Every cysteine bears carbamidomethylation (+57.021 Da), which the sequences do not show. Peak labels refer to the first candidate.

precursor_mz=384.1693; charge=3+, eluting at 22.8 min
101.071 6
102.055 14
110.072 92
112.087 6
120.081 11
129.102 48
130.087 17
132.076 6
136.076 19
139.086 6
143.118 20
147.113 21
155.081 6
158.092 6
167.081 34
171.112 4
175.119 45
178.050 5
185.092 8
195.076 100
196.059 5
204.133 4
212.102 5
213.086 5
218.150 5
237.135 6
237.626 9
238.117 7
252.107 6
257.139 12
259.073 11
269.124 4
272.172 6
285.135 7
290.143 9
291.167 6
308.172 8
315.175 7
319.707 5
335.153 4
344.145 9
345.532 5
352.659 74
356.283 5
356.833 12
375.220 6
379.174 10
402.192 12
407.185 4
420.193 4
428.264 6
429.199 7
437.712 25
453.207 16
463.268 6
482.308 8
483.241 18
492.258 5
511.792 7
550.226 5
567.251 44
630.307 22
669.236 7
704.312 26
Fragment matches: {"102.055": "a1", "110.072": "immonium H", "112.087": "immonium R-NH3", "136.076": "immonium Y", "143.118": "int(AV-CO)", "158.092": "y1-NH3", "171.112": "int(AV)", "175.119": "y1", "213.086": "b2-CH4SO", "237.135": "int(VH)", "252.107": "int(HN)", "259.073": "b2-H2O", "290.143": "y2", "308.172": "int(AVH)", "344.145": "y5-NH3++", "352.659": "y5++", "402.192": "y6++", "429.199": "y7-NH3++", "437.712": "y7++", "453.207": "y3", "550.226": "y4-NH3", "567.251": "y4", "704.312": "y5"}
Candidates:
1. EM[+15.9949]AVHNYDR (0.99)
PTMs: oxidation on M2 | Formula: C47H71N15O17S | Calculated mass: 1149.4873 Da | Precursor error: -1.1 ppm | Matched intensity: 49% | Cleavages seen: 7 of 8 | Taxon: Mus musculus

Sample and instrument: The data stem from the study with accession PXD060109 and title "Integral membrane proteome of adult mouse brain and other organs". Sample organism: Mus musculus. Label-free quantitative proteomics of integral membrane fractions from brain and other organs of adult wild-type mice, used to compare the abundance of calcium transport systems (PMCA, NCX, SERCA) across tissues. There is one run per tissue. The sample: genotype: wild type; material: intestine; extract: integral membrane fraction (carbonate-extracted); time: adult. The proteins underwent trypsin digestion.